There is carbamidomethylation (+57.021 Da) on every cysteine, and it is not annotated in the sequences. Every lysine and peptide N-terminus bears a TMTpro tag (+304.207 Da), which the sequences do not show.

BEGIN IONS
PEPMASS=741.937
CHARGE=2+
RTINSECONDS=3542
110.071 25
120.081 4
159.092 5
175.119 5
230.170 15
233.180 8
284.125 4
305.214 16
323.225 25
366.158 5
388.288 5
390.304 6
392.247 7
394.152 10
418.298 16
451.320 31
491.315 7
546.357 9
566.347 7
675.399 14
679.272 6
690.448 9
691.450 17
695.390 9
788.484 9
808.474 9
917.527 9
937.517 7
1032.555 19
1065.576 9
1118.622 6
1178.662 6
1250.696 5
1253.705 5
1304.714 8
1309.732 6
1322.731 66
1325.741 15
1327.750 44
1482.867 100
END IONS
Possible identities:
* LQELEDK 0.99
Modifications: only the fixed ones | Molecular formula: C53[13C]14H113N11[15N]4O21 | Share of listed intensity explained: 46% | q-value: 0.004 | Taxon: Rattus norvegicus | Precursor neutral mass: 1481.859 Da | Cleavage: one end was not made by the enzyme | Order not shown by the fragments: none
Assigned peaks: 451.320 y1; 566.347 y2; 695.390 y3; 808.474 y4; 937.517 y5; 1065.576 y6; 418.298 b1; 546.357 b2; 675.399 b3; 788.484 b4; 917.527 b5; 1032.555 b6; 390.304 a1; 1482.867 p; 305.214 tag ion

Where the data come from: Species: Rattus norvegicus. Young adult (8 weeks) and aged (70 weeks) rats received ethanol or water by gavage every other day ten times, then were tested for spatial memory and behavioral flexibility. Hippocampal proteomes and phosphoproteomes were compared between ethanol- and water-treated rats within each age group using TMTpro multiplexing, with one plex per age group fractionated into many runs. The sample: material: hippocampus; time: young adult (8 weeks old at start); tmt mix: ethanol gavage and water gavage rats; fraction: 21. Digested with trypsin. What were the spectra measured on? Q Exactive HF.